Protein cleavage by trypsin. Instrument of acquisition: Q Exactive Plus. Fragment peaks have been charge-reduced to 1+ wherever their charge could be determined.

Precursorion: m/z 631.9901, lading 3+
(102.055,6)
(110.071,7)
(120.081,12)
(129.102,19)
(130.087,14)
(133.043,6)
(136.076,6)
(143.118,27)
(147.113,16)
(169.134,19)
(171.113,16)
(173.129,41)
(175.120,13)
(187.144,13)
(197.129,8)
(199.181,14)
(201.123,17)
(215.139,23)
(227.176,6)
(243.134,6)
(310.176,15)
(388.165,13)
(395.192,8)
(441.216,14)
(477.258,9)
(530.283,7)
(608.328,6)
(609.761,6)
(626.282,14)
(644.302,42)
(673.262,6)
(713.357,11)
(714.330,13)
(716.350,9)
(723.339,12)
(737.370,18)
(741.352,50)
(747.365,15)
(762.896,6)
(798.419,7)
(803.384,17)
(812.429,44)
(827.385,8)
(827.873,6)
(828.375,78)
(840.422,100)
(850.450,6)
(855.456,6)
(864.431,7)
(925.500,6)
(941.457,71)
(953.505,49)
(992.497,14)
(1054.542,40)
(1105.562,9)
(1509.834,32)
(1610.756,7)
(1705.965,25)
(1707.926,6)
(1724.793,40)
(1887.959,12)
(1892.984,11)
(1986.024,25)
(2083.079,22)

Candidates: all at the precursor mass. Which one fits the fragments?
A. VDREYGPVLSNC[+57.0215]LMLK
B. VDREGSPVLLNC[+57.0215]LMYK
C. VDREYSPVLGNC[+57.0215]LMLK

It is B, VDREGSPVLLNC[+57.0215]LMYK.

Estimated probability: 99%
Assigned peaks: 102.055: immonium E, 129.102: y1-H2O, 130.087: y1-NH3, 133.043: immonium C(cam), 136.076: immonium Y, 147.113: y1, 169.134: internal PV-CO, 197.129: internal PV, 199.181: internal LL-CO, 227.176: internal LL, 310.176: y2, 388.165: internal LNC[+57.0215], 441.216: y3, 477.258: b9^2+, 644.302: b6, 713.357: a7, 714.330: y5, 723.339: b7-H2O, 741.352: b7, 812.429: a8, 828.375: y6, 840.422: b8, 941.457: y7, 953.505: b9, 1054.542: y8